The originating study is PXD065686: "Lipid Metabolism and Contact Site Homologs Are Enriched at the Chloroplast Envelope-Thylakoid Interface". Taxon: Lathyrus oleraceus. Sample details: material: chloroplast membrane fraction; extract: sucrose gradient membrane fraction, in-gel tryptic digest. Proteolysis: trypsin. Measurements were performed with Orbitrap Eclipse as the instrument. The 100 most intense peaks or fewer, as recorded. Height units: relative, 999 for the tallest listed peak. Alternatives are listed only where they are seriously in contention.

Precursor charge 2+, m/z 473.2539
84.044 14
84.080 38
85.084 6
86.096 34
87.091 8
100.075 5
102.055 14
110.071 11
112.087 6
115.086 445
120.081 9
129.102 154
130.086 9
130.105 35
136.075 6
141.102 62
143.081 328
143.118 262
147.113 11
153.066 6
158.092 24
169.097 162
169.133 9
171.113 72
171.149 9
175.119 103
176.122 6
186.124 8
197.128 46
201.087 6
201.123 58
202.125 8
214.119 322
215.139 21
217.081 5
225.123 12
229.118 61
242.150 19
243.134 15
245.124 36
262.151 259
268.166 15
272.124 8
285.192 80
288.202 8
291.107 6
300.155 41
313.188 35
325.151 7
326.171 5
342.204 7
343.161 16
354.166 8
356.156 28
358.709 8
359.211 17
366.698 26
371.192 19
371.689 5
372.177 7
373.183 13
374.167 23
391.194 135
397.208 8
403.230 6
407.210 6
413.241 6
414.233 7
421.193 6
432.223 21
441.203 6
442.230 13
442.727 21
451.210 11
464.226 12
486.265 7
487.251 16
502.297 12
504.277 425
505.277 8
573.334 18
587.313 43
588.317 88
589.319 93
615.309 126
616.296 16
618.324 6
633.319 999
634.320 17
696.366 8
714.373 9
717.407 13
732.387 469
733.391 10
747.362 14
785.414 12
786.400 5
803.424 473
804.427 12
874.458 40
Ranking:
1. AAAVEIESR, probability 99%
Mods: none | Formula: C39H68N12O15 | Explained intensity: 82% | Backbone bonds with an ion: 8 of 8
Fragment ions:
- immonium E-H2O, 84.044
- immonium L/I, 86.096
- immonium E, 102.055
- immonium R-NH3, 112.087
- a(2), 115.086
- b(2), 143.081
- int(AV-CO), 143.118
- y(1)-NH3, 158.092
- int(AV), 171.113
- y(1), 175.119
- y(1)+i, 176.122
- a(3), 186.124
- int(VE-CO), 201.123
- int(VE-CO)+i, 202.125
- b(3), 214.119
- int(EI-CO), 215.139
- int(ES), 217.081
- int(EI-H2O), 225.123
- int(VE), 229.118
- int(AAV), 242.150
- int(EI), 243.134
- y(2)-NH3, 245.124
- y(2), 262.151
- a(4), 285.192
- int(AVE), 300.155
- b(4), 313.188
- int(VEI), 342.204
- int(EIE-H2O), 354.166
- y(6)^2, 366.698
- int(AAVE), 371.192
- int(EIE), 372.177
- y(3)-H2O, 373.183
- y(3)-NH3, 374.167
- y(3), 391.194
- int(AVEI), 413.241
- a(5), 414.233
- b(5), 442.230
- y(4)-H2O, 486.265
- y(4)-NH3, 487.251
- y(4), 504.277
- y(4)+i, 505.277
- y(5)-H2O, 615.309
- y(5)-NH3, 616.296
- y(5), 633.319
- y(5)+i, 634.320
- y(6)-H2O, 714.373
- y(6), 732.387
- y(6)+i, 733.391
- y(7)-H2O, 785.414
- y(7)-NH3, 786.400
- y(7), 803.424
- y(7)+i, 804.427
- y(8), 874.458